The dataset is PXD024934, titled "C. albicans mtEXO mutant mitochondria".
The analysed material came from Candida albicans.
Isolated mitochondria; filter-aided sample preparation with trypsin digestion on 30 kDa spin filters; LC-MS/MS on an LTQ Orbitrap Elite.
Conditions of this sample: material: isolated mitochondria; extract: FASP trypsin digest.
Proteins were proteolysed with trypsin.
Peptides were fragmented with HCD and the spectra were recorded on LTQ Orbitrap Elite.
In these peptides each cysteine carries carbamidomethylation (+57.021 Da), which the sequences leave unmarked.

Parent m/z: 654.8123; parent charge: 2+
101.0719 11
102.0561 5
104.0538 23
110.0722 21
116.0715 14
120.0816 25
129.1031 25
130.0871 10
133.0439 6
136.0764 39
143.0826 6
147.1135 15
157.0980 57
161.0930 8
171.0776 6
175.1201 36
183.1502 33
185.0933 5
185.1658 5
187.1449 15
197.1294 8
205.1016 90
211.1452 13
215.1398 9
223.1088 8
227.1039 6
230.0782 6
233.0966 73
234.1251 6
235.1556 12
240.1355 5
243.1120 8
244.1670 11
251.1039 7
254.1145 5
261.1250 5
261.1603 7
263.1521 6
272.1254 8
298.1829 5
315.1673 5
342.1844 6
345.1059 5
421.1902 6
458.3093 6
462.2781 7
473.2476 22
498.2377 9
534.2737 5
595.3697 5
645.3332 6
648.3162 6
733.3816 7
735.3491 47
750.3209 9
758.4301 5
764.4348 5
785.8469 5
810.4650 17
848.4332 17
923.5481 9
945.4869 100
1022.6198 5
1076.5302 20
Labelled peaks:
175.1201 y1 +R
421.1902 y3 +MD
534.2737 y4 +L
648.3162 y5 +N
735.3491 y6 +S
848.4332 y7 +I
945.4869 y8 +P
473.2476 y8^2
1076.5302 y9 +M
233.0966 b2 +TM
205.1016 a2
183.1502 int PI-CO
211.1452 int PI
315.1673 int ISN
342.1844 int MPI
104.0538 imm(M)
Hits:
1. TMMPISNLMDR (99%)
PTMs: none | Formula: C53H93N15O17S3 | Error: +4.9 ppm | Cleavages seen: 8 of 10 | Source protein: Proteasome subunit alpha type (PRE10, A0A1D8PQW1) | Taxon: Candida albicans | Measured neutral mass: 1307.610 Da